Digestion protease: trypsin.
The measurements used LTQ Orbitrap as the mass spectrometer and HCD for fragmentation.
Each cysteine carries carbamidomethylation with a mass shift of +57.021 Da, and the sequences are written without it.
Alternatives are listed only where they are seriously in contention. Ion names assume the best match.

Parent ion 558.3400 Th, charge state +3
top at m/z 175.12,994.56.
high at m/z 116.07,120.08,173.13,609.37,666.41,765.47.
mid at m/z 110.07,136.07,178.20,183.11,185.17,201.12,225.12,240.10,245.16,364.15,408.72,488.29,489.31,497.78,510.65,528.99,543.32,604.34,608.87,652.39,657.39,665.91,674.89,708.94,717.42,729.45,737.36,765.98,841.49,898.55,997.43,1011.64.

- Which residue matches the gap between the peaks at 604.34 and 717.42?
  Here the gap is 113.08, a match for leucine or isoleucine (L/I) with its residue mass of 113.08.

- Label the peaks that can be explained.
  175.12,y1 +R
489.31,y4 +ASK[Dimethyl]
245.16,y4++
604.34,y5 +D
717.42,y6 +I
608.87,y10++
652.39,y11++ +S
708.94,y12++ +L
765.47,y13++ +L
510.65,y13+++
116.07,a1
488.29,internal LSK[Dimethyl]M

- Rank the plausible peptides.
  [Dimethyl]-DLLSK[Dimethyl]MLVIDASK[Dimethyl]R (0.90)